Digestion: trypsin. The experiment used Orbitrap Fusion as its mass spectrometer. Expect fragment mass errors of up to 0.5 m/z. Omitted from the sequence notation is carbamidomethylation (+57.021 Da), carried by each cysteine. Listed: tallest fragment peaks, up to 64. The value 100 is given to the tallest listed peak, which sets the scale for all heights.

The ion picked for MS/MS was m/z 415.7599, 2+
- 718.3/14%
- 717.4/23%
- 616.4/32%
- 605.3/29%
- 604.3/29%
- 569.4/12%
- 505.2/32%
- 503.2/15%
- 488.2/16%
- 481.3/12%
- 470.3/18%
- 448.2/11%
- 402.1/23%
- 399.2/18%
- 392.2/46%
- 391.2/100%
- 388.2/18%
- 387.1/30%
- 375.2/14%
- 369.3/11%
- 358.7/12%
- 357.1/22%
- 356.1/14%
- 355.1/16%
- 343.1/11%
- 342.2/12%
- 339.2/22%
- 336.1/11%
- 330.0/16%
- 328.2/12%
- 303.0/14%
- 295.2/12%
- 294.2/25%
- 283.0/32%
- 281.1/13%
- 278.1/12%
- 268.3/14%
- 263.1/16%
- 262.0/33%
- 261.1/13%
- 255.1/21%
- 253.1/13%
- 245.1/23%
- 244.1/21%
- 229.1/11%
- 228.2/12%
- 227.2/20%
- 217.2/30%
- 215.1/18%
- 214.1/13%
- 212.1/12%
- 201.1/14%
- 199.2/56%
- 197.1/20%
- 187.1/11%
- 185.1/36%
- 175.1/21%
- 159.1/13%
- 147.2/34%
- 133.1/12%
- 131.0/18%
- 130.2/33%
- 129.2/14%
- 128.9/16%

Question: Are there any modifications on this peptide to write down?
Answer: No, none to report.

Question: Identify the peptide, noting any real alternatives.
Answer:
1) LLVNPFK [0.95]

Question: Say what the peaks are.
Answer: 391.2 = y(3), 199.2 = a(2), 147.2 = y(1), 505.2 = y(4), 604.3 = y(5), 294.2 = y(2), 717.4 = y(6), 227.2 = b(2), 718.3 = y(6) isotope

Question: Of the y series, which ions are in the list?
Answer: y1, y2, y3, y4, y5 and y6.

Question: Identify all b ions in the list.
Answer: b2.